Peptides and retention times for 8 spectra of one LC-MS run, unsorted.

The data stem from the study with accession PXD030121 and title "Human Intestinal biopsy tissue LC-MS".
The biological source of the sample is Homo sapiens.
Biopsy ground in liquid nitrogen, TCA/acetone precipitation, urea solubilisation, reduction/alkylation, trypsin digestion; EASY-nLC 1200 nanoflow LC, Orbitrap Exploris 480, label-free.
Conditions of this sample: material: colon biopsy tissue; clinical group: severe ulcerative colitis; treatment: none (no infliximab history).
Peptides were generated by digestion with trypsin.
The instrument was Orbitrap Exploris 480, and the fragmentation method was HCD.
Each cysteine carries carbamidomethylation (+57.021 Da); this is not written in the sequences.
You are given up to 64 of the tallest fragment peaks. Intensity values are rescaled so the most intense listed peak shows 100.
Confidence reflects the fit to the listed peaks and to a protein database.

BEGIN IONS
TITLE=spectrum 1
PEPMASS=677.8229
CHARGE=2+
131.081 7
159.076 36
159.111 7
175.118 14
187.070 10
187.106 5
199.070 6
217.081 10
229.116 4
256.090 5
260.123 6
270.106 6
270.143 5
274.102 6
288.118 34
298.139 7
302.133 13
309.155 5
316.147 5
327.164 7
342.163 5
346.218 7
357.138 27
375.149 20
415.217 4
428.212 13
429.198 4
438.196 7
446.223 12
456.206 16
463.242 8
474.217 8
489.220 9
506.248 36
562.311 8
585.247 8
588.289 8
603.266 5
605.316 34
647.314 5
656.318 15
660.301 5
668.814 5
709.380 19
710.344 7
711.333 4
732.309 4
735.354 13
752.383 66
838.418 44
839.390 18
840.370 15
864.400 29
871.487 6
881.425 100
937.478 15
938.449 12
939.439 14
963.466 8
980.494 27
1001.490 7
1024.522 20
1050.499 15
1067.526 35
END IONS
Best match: TGESVEFVCK[Carbamyl]R
Match confidence: 90%
Could also be: nothing close
Ions assigned:
ion	m/z
a2	131.08
b2	159.08
internal SV-CO	159.11
y1	175.12
internal GE	187.07
internal SV	187.11
internal ES-H2O	199.07
internal ES	217.08
internal VE	229.12
internal GES-H2O	256.09
a3	260.12
b3-H2O	270.11
internal GES	274.10
b3	288.12
internal ESV-H2O	298.14
internal ESV	316.15
y2	346.22
b4-H2O	357.14
b4	375.15
a5	446.22
b5-H2O	456.21
b5	474.22
y3-NH3	489.22
y3	506.25
b6-H2O	585.25
y4-NH3	588.29
y4	605.32
prec-H2O++	668.81
b7-H2O	732.31
y5-NH3	735.35
y5	752.38
y6-NH3	864.40
y6	881.43
y7-NH3	963.47
y7	980.49
y8-NH3	1050.50
y8	1067.53
Retention time: 28.1 min

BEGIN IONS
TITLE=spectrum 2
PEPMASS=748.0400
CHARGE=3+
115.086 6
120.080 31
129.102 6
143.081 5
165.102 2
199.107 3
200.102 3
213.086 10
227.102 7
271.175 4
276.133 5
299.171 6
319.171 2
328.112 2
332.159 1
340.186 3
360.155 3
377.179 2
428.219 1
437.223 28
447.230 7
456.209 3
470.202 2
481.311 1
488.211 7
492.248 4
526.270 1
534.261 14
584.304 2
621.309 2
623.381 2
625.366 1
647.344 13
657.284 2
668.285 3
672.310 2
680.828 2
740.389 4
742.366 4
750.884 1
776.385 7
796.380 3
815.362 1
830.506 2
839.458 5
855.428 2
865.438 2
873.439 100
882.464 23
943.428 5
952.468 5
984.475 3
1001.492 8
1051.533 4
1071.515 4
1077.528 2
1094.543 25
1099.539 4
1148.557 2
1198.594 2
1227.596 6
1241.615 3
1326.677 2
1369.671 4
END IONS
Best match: [Carbamyl]-VGVKPVGSDPDFQPELSGAGSR
Match confidence: 85%
Could also be: another sequence or form - 15%
Ions assigned:
ion	m/z
a1	115.09
Imm-F	120.08
b1	143.08
internal PE-CO	199.11
b2	200.10
internal DP	213.09
internal PE	227.10
a3	271.18
internal FQ	276.13
b3	299.17
y3	319.17
internal DPD	328.11
internal PEL	340.19
internal PDF	360.16
y9-H2O++	428.22
y9++	437.22
y5	447.23
internal PVGSD	456.21
internal PDFQ	488.21
y10-H2O++	492.25
y6	534.26
b12++	621.31
b6	623.38
y7	647.34
y13-NH3++	672.31
y13++	680.83
prec-NH3+++	742.37
y8	776.39
y9-H2O	855.43
b9-NH3	865.44
y9	873.44
b9	882.46
y10-NH3	984.48
y10	1001.49
b11	1094.54
y11	1148.56
b12	1241.62
b13	1369.67
Retention time: 55.0 min

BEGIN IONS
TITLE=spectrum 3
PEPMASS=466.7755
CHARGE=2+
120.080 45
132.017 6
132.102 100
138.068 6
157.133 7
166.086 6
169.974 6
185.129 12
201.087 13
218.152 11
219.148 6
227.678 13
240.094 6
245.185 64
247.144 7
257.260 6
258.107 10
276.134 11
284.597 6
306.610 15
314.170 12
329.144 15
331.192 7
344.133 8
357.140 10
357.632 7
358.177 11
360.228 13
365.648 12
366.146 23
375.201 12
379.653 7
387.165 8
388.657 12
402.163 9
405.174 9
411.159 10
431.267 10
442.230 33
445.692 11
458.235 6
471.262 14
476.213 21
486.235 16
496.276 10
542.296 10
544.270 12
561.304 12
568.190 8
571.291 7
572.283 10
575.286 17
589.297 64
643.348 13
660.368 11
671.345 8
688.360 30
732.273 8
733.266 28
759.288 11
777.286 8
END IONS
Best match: LAEQFVLL
Match confidence: 99%
Could also be: nothing close
Ions assigned:
ion	m/z
Imm-F	120.08
y1	132.10
a2	157.13
b2	185.13
internal AE	201.09
internal FV-CO	219.15
y2	245.19
internal FV	247.14
internal EQ	258.11
internal QF	276.13
b3	314.17
internal AEQ	329.14
internal FVL	360.23
internal QFV	375.20
internal EQF-H2O	387.17
internal EQF	405.17
b4	442.23
internal AEQF	476.21
a5	561.30
b5-H2O	571.29
b5	589.30
a6	660.37
b6-NH3	671.35
b6	688.36
Retention time: 81.2 min

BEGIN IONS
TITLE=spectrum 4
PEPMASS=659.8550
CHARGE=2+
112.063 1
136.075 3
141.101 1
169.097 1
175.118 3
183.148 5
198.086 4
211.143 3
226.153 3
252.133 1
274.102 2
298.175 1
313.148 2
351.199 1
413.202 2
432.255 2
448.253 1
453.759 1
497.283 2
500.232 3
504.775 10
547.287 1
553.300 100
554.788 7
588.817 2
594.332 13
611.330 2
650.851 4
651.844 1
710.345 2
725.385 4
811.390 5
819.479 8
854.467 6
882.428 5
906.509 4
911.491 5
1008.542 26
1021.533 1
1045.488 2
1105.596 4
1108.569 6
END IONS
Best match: PISDSPKPPPQR
Match confidence: 99%
Could also be: nothing close
Ions assigned:
ion	m/z
y1	175.12
a2	183.15
b2	211.14
b3	298.18
b4	413.20
y8++	453.76
y4	497.28
b5	500.23
y10++	554.79
y5	594.33
y11++	611.33
prec-H2O++	650.85
b7	725.39
y7	819.48
y8	906.51
y9	1021.53
y10	1108.57
Retention time: 25.5 min

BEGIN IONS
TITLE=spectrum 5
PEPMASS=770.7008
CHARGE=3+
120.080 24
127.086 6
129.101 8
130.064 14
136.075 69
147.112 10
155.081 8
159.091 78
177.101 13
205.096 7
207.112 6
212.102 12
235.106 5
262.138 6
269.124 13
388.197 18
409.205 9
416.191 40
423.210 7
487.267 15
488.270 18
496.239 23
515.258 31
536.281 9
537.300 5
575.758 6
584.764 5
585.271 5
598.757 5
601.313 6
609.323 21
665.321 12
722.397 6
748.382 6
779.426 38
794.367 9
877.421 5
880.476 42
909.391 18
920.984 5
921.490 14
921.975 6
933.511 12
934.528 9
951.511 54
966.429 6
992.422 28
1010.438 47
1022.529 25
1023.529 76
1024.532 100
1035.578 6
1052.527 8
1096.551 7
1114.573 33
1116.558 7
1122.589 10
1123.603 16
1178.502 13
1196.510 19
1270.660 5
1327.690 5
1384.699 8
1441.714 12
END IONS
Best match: AVHDLEEDTWYATGILSFDK
Match confidence: 99%
Could also be: nothing close
Ions assigned:
ion	m/z
Imm-F	120.08
y1-H2O	129.10
Imm-Y	136.08
y1	147.11
Imm-W	159.09
internal YA-CO	207.11
b4++	212.10
internal YA	235.11
y2	262.14
y3	409.21
y4	496.24
b5	536.28
b10++	598.76
y5	609.32
b6	665.32
y6	722.40
y7	779.43
b7	794.37
y8	880.48
b8	909.39
y9-H2O	933.51
y9	951.51
b9-H2O	992.42
b9	1010.44
y10-H2O	1096.55
y10	1114.57
b10-H2O	1178.50
b10	1196.51
Retention time: 77.7 min

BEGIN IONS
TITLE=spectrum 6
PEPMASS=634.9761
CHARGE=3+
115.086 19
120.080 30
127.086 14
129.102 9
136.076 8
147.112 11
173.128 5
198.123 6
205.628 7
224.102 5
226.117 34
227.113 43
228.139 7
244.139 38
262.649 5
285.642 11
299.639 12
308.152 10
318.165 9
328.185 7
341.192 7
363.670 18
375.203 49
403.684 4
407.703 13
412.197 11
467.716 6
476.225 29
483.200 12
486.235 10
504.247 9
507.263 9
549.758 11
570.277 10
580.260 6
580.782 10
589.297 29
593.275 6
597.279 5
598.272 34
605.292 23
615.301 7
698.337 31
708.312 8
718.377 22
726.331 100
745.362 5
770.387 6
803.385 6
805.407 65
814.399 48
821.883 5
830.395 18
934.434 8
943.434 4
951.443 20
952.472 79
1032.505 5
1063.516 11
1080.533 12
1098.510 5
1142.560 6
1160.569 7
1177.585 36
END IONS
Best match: SRPPCQPQFSLTEPMK
Match confidence: 99%
Could also be: nothing close
Ions assigned:
ion	m/z
Imm-F	120.08
y1-H2O	129.10
y1	147.11
internal QP-CO	198.12
internal QP	226.12
b2-NH3	227.11
b2	244.14
b5++	299.64
b3	341.19
b6++	363.67
y3	375.20
b7-NH3++	403.68
b7++	412.20
b8-NH3++	467.72
b8++	476.23
internal PPCQ	483.20
y4-H2O	486.24
y4	504.25
b9++	549.76
a5	570.28
b5-H2O	580.26
y10-NH3++	580.78
y10++	589.30
b10++	593.28
b5	598.27
y5	605.29
a6	698.34
internal PPCQPQ	708.31
y6	718.38
b6	726.33
y7	805.41
y14-NH3++	821.88
y14++	830.40
b8	951.44
y8	952.47
y9-NH3	1063.52
y9	1080.53
b9	1098.51
y10-NH3	1160.57
y10	1177.59
Retention time: 39.5 min

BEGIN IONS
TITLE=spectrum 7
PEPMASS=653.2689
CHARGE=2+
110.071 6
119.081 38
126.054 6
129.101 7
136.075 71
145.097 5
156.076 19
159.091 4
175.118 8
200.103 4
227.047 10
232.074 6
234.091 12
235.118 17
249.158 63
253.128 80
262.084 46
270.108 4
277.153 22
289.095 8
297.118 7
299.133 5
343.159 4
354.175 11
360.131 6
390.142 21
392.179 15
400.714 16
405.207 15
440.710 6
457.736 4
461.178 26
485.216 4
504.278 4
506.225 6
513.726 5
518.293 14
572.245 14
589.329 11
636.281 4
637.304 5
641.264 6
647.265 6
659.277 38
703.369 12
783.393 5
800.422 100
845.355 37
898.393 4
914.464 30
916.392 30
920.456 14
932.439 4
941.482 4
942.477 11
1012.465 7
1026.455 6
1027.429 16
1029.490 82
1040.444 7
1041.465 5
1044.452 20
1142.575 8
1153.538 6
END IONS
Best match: TCQAWSSMTPH
Match confidence: 99%
Could also be: nothing close
Ions assigned:
ion	m/z
Imm-H	110.07
y1	156.08
Imm-W	159.09
a2	234.09
y2-H2O	235.12
y2	253.13
b2	262.08
y3	354.18
internal CQA	360.13
b3	390.14
b4	461.18
y4	485.22
y9-H2O++	513.73
y5	572.25
y6-H2O	641.26
y6	659.28
y7	845.36
y8	916.39
y9-NH3	1027.43
y9	1044.45
Retention time: 28.3 min

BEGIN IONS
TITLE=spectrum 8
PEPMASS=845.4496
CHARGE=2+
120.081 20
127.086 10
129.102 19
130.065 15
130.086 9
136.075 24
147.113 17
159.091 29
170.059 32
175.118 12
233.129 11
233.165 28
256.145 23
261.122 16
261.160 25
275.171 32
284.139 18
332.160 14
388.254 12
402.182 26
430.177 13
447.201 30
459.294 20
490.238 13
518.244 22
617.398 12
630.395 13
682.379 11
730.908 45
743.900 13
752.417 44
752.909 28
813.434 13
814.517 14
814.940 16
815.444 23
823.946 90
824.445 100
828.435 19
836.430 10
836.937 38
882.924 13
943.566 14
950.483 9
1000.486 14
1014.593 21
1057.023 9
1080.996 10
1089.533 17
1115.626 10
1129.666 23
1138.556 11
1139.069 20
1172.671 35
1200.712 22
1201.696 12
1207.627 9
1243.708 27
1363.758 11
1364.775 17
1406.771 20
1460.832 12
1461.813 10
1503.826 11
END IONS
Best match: WPYAGTAEAIK[Carbamyl]ALGAK
Match confidence: 90%
Could also be: nothing close
Ions assigned:
ion	m/z
y1-H2O	129.10
y1-NH3	130.09
Imm-Y	136.08
y1	147.11
Imm-W	159.09
a2	256.15
y3	275.17
b2	284.14
internal PYA	332.16
y4	388.25
b3	447.20
y5	459.29
b4	518.24
y6	630.40
y15-NH3++	743.90
y15++	752.42
y8	814.52
prec-H2O++	836.43
prec-NH3++	836.94
y9	943.57
y10	1014.59
y11	1115.63
y12	1172.67
y13	1243.71
y14	1406.77
y15	1503.83
Retention time: 71.1 min